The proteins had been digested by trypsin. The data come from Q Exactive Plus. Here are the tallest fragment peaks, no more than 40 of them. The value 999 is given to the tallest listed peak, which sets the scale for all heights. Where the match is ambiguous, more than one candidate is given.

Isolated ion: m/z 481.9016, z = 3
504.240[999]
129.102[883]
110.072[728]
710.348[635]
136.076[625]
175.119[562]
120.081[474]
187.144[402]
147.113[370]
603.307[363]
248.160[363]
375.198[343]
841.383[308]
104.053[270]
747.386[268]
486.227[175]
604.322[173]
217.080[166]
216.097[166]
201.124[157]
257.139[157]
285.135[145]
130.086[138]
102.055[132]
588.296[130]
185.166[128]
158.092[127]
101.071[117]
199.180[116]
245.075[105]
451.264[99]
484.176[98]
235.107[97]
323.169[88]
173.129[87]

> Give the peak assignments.
175.119 = y1 +R; 375.198 = y3 +AE; 504.240 = y4 +E; 603.307 = y5 +V; 451.264 = b4; 710.348 = b7 +GSD; 841.383 = b8 +M; 158.092 = y1-NH3; 486.227 = y4-H2O; 199.180 = a2; 102.055 = imm. E; 104.053 = imm. M; 110.072 = imm. H

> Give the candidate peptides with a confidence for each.
ILHSGSDMVEAER (99%)

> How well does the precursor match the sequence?
Theory gives m/z 481.9014; the error is then +0.4 ppm.

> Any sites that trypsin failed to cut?
None were missed.

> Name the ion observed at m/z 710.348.
The ion b7 accounts for m/z 710.348: the first 7 residues (ILHSGSD), charge 1+.

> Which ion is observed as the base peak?
The signal at m/z 504.240 corresponds to y4, namely the last 4 residues (EAER), charge 1+.